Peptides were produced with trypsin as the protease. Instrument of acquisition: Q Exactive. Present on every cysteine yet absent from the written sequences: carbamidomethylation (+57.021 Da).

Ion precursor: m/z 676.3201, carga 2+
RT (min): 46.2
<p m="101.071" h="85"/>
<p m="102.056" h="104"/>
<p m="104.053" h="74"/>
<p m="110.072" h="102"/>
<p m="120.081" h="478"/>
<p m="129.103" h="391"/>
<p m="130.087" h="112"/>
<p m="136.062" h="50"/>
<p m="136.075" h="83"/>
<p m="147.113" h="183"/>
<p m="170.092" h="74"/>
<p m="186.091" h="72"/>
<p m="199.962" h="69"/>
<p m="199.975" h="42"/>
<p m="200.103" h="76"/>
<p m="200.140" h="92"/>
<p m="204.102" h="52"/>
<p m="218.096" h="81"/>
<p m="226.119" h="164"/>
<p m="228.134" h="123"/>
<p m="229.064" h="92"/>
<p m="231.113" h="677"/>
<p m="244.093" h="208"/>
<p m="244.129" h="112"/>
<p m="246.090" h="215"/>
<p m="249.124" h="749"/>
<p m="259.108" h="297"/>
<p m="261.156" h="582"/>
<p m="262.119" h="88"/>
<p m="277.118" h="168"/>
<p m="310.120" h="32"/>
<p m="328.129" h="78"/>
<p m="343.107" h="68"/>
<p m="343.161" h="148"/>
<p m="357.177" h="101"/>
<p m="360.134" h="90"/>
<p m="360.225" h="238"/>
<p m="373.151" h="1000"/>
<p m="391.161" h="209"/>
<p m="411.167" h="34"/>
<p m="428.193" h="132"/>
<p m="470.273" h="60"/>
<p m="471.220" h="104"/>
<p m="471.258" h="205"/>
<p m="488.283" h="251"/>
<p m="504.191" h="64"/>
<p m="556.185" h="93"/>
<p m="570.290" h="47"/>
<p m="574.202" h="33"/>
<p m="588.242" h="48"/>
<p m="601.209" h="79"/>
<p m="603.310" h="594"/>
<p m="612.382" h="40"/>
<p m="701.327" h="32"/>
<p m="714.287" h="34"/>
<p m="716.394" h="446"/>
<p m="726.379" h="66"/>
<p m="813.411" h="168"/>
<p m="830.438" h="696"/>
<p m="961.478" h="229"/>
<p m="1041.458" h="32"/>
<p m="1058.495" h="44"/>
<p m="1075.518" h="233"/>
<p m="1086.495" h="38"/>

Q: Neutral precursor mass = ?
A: The expression (m/z − 1.00728) × 2 evaluates to 1350.626 Da.

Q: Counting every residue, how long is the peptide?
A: The peptide is 11 residues long.

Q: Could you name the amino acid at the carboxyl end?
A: Residue: lysine (K).

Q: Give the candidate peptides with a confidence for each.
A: {"EFNMNIDQVNK": "high"}

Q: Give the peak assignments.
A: 101.071 is imm Q; 102.056 is a1; 104.053 is imm M; 120.081 is imm F; 129.103 is y1-H2O; 130.087 is y1-NH3; 147.113 is y1; 200.140 is internal NI-CO; 218.096 is internal NM-CO; 228.134 is internal NI; 244.093 is internal DQ; 244.129 is y2-NH3; 246.090 is internal NM; 249.124 is a2; 259.108 is b2-H2O; 261.156 is y2; 262.119 is internal FN; 277.118 is b2; 343.161 is internal NID; 357.177 is internal IDQ; 360.134 is internal NMN; 360.225 is y3; 373.151 is b3-H2O; 391.161 is b3; 470.273 is y4-H2O; 471.220 is internal NIDQ; 471.258 is y4-NH3; 488.283 is y4; 504.191 is b4-H2O; 603.310 is y5; 716.394 is y6; 813.411 is y7-NH3; 830.438 is y7; 961.478 is y8; 1058.495 is y9-NH3; 1075.518 is y9